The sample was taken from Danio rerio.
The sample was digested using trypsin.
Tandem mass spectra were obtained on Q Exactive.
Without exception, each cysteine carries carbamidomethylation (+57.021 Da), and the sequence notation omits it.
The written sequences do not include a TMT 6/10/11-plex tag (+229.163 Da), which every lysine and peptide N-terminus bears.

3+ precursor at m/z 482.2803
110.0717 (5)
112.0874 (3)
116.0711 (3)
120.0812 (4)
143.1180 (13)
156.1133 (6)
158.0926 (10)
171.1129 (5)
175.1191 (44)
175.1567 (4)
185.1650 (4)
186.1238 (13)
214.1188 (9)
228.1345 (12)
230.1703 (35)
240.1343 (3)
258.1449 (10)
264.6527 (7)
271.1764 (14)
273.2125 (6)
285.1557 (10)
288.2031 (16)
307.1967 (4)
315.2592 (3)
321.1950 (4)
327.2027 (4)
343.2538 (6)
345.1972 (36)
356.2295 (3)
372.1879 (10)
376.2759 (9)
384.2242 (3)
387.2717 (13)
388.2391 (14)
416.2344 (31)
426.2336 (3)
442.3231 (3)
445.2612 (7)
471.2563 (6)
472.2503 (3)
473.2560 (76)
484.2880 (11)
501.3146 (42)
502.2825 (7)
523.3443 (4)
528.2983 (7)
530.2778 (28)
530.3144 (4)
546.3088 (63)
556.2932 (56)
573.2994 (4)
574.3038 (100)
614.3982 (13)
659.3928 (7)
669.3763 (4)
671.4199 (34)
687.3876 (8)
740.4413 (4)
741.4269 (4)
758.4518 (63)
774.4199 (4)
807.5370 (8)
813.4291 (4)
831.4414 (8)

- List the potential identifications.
  DAGTISGLNVLR (near certain, 99%)

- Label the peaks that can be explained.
  112.0874 (immonium R-NH3); 143.1180 (GL-CO internal); 158.0926 (y1-NH3+); 171.1129 (GL internal); 175.1191 (y1+); 186.1238 (NV-CO internal); 214.1188 (NV internal); 228.1345 (LN internal); 230.1703 (cleaved tag); 240.1343 (ISG-H2O internal); 258.1449 (ISG internal); 271.1764 (y2-NH3+); 285.1557 (GLN internal); 288.2031 (y2+); 327.2027 (LNV internal); 345.1972 (b1+); 372.1879 (SGLN internal); 384.2242 (GLNV internal); 387.2717 (y3+); 388.2391 (a2+); 416.2344 (b2+); 445.2612 (a3+); 473.2560 (b3+); 484.2880 (y4-NH3+); 501.3146 (y4+); 546.3088 (a4+); 556.2932 (b4-H2O+); 574.3038 (b4+); 614.3982 (y5+); 659.3928 (a5+); 669.3763 (b5-H2O+); 671.4199 (y6+); 687.3876 (b5+); 740.4413 (y7-H2O+); 741.4269 (y7-NH3+); 758.4518 (y7+); 774.4199 (b6+); 813.4291 (b7-H2O+); 831.4414 (b7+)

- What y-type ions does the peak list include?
  y1, y2, y3, y4, y5, y6 and y7.

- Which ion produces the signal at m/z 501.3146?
  m/z 501.3146 corresponds to y4+, i.e. the last 4 residues (NVLR), charge 1+.

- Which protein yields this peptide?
  Heat shock cognate 71 kDa protein (hspa8b, F1R9V3), residues 160 to 171 (not unique: other genes encoding it, 1).